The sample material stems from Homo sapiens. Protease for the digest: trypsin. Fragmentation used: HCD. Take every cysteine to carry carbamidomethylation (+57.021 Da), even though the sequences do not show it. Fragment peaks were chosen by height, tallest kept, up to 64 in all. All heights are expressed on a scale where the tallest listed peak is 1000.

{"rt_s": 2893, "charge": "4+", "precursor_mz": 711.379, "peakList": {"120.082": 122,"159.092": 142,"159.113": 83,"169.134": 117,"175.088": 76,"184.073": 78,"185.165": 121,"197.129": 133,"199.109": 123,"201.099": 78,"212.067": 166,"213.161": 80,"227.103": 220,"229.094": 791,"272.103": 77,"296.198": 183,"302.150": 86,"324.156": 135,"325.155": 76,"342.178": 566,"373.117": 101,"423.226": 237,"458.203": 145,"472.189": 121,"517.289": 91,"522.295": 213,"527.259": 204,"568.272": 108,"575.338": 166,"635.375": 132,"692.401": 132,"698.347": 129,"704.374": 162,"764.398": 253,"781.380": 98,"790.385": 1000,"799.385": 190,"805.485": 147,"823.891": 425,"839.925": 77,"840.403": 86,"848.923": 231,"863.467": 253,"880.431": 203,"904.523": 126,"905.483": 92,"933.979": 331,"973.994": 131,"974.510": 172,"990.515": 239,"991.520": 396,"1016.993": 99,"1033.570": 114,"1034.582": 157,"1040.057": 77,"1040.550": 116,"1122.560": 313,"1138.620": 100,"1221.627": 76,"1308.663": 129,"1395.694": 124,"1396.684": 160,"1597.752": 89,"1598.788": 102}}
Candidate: NNIPEPVVIGIVW(ox)SSVMSTVEWNKK, very strong
Mods: oxidation on W13
Cleavages seen: 16 of 24
Protein match: eIF5-mimic protein 2 (BZW1, Q7L1Q6)
Position in protein: 285-309
Protein's organism: Homo sapiens
Observed mass: 2841.487 Da
Order not shown by the fragments: P4-E5, P6-V7, S18-V20, W22-K25
Matched peaks: {"790.385": "y13-H2O++", "229.094": "b2", "342.178": "b3", "991.520": "y8", "933.979": "y16++", "1122.560": "y9", "863.467": "b8", "764.398": "b7", "990.515": "y17++", "423.226": "internal PEPV", "848.923": "y14++", "227.103": "internal PE", "522.295": "internal PEPVV", "799.385": "y13++", "296.198": "internal PVV", "974.510": "y8-NH3", "575.338": "y4", "212.067": "b2-NH3", "704.374": "y5", "159.092": "immonium W", "324.156": "internal PEP", "197.129": "internal PV", "635.375": "internal PEPVVI", "698.347": "y12++", "1308.663": "y11", "1395.694": "y12", "199.109": "internal PE-CO", "185.165": "internal VI-CO", "169.134": "internal PV-CO", "1040.550": "y18++ iso1", "1033.570": "b10", "568.272": "b5", "1597.752": "y13", "302.150": "internal VW(ox)", "840.403": "y14-NH3++", "213.161": "internal VI", "201.099": "a2", "1040.057": "y18++", "839.925": "y14-H2O++", "325.155": "b3-NH3", "1221.627": "y10"}